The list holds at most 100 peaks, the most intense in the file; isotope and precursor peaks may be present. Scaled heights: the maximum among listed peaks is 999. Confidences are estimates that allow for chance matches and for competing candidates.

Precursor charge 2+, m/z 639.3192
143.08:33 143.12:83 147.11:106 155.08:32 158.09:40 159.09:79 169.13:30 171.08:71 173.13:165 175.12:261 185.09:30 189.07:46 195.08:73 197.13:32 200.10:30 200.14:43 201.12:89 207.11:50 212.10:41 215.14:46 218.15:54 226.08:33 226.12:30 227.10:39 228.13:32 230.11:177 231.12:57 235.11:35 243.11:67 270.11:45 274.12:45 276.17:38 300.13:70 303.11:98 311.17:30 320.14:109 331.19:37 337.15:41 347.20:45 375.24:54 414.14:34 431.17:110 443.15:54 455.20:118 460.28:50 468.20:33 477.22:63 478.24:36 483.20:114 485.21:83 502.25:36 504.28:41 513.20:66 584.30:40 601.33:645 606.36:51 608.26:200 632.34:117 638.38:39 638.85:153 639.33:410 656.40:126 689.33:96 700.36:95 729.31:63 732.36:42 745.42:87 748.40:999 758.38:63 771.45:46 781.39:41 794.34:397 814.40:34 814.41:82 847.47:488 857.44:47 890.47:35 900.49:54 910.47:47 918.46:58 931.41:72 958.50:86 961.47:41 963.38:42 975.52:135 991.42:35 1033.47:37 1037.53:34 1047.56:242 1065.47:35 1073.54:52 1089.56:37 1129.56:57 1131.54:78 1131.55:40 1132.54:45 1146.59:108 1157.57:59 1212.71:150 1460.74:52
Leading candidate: MGNQVFPEVTR
Confidence in the match: 99%
Other candidates: -
PTMs: none
Elemental formula: C55H88N16O17S
Calculated monoisotopic mass: 1276.6234 Da
Precursor mass error: +0.3 ppm
Explained intensity: 36%
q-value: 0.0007
Taxon: Homo sapiens
Measured neutral mass: 1276.624 Da
Peptide ends: one end was not made by the enzyme
Residues the ladder does not order: none
Matched peaks: y1 175.12; y2 276.17; y3 375.24; y4 504.28; y5 601.33; y6 748.40; y7 847.47; y8 975.52; y9 1089.56; y10 1146.59; b2 189.07; b3 303.11; b4 431.17; y1-NH3 158.09; y5-NH3 584.30; y8-NH3 958.50; y10-NH3 1129.56; b4-NH3 414.14; int. GNQ 300.13

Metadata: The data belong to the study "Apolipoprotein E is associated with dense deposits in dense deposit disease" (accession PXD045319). This one is from Homo sapiens. Sample conditions: material: laser-microdissected glomeruli (FFPE kidney biopsy); clinical group: dense deposit disease. Enzymatic digestion was performed using trypsin.